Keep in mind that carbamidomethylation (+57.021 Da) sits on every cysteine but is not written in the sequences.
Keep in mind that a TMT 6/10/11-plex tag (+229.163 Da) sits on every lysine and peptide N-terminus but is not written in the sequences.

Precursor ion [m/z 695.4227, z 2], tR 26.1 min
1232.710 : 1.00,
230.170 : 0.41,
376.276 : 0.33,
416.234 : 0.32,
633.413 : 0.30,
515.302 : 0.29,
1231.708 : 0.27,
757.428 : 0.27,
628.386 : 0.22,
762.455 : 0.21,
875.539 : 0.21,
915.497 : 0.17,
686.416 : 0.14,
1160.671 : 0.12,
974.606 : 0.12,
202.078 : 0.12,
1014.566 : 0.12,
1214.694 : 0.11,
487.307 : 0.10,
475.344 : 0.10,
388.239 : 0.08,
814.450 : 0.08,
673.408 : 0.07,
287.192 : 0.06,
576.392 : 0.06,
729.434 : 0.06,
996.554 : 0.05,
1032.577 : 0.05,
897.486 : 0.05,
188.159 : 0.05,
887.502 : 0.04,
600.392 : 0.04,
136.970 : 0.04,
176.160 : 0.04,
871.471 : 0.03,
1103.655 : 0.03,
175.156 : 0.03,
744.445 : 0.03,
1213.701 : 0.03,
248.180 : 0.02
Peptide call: GQ[+0.9840]VLEGTVK (very high, 99%)
Modified residues: deamidation on Q2; Chemical formula: C56[13C]8H110N12[15N]2O19; Theoretical neutral mass: 1388.8281 Da; Precursor error: +2.0 ppm; Backbone bonds with an ion: 8 of 8; Order taken from the database: none
Marked peaks:
1232.710 : 1.00 unknown,
230.170 : 0.41 whole tag,
376.276 : 0.33 y1,
416.234 : 0.32 b2,
633.413 : 0.30 y4,
515.302 : 0.29 b3,
1231.708 : 0.27 unknown,
757.428 : 0.27 b5,
628.386 : 0.22 b4,
762.455 : 0.21 y5,
875.539 : 0.21 y6,
915.497 : 0.17 b7,
686.416 : 0.14 precursor-H2O 2+,
1160.671 : 0.12 unknown,
974.606 : 0.12 y7,
202.078 : 0.12 unknown,
1014.566 : 0.12 b8,
1214.694 : 0.11 unknown,
487.307 : 0.10 a3,
475.344 : 0.10 y2,
388.239 : 0.08 a2,
814.450 : 0.08 b6,
673.408 : 0.07 unknown,
287.192 : 0.06 b1,
576.392 : 0.06 y3,
729.434 : 0.06 a5,
996.554 : 0.05 b8-H2O,
1032.577 : 0.05 unknown,
897.486 : 0.05 b7-H2O,
188.159 : 0.05 unknown,
887.502 : 0.04 a7,
600.392 : 0.04 a4,
136.970 : 0.04 unknown,
176.160 : 0.04 unknown,
871.471 : 0.03 unknown,
1103.655 : 0.03 y8,
175.156 : 0.03 unknown,
744.445 : 0.03 y5-H2O,
1213.701 : 0.03 unknown,
248.180 : 0.02 unknown

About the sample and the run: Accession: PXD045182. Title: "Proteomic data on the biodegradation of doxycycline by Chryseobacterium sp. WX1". Derived from Chryseobacterium sp. P567. Conditions of this sample: strain: WX1; material: cells; time: 24 h; medium: doxycycline degradation medium. The protease here was trypsin. Spectra were recorded on Orbitrap Exploris 480 using HCD fragmentation.